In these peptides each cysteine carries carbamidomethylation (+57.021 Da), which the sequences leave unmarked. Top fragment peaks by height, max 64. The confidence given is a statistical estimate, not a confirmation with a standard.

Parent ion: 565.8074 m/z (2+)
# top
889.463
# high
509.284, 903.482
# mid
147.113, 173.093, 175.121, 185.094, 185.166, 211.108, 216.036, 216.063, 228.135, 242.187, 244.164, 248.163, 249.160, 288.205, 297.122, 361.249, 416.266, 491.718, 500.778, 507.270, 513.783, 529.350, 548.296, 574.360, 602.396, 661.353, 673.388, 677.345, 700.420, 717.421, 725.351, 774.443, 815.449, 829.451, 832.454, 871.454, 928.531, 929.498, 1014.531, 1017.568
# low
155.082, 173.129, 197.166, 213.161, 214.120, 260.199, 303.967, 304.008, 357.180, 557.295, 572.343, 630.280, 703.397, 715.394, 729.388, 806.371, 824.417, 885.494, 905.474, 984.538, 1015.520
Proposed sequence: VQEAENLVTK
Estimated probability: 0.99
Elemental formula: C48H83N13O18
Backbone bonds with an ion: 6 of 9
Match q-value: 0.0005
Observed mass: 1129.600 Da
Stretches of unproven order: V1-Q2, N6-V8
Peak labels: 147.113: y1 | 211.108: b2-NH3 | 228.135: b2 | 248.163: y2 | 357.180: b3 | 507.270: y9-H2O++ | 557.295: p-NH3++ | 574.360: y5 | 703.397: y6 | 774.443: y7 | 903.482: y8 | 1014.531: y9-NH3

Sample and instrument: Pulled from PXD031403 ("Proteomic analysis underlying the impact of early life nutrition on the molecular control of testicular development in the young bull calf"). The sample material stems from Bos taurus. The sample: material: testes parenchyma. Digestion was done with trypsin. MS2 spectra: HCD, acquired on Q Exactive.